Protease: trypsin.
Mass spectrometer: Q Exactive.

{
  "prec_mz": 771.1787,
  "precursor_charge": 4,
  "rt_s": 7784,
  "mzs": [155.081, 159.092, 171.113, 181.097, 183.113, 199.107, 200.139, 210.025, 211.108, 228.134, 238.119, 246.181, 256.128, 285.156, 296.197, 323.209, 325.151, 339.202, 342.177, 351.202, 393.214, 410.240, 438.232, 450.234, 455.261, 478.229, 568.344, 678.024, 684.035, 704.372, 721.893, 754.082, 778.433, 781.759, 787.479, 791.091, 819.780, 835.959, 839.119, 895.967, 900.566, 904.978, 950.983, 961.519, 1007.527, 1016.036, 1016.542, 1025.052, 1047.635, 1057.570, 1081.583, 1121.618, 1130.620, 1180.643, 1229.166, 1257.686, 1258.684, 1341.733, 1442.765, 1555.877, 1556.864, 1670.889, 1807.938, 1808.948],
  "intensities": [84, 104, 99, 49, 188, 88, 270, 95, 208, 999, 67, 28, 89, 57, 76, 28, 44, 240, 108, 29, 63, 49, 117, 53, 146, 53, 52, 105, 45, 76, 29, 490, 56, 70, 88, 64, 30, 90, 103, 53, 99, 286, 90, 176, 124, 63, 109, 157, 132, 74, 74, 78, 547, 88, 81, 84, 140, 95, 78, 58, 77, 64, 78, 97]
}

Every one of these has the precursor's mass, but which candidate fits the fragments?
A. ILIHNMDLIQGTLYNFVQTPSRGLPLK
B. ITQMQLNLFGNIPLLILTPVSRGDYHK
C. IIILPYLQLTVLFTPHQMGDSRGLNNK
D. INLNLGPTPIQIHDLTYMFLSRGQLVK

D, sequence INLNLGPTPIQIHDLTYMFLSRGQLVK.

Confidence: very high
Annotated peaks: 246.181 y(2), 787.479 y(7), 900.566 y(8), 1047.635 y(9), 1341.733 y(11), 1442.765 y(12), 721.893 y(12)++, 1555.877 y(13), 778.433 y(13)++, 1670.889 y(14), 835.959 y(14)++, 1807.938 y(15), 1025.052 y(17)++, 1081.583 y(18)++, 1180.643 y(20)++, 1229.166 y(21)++, 819.780 y(21)+++, 1257.686 y(22)++, 228.134 b(2), 455.261 b(4), 568.344 b(5), 895.967 y(15)-NH3++, 1016.036 y(17)-H2O++, 1016.542 y(17)-NH3++, 1121.618 y(19)-NH3++, 211.108 b(2)-NH3, 323.209 b(3)-H2O, 438.232 b(4)-NH3, 200.139 a(2), 155.081 internal GP, 171.113 internal LG, 181.097 internal PT-H2O, 199.107 internal PT, 238.119 internal GPT-H2O, 256.128 internal GPT, 285.156 internal NLG, 339.202 internal PIQ, 342.177 internal NLN, 704.372 internal PIQIHD, 1808.948 y(15) isotope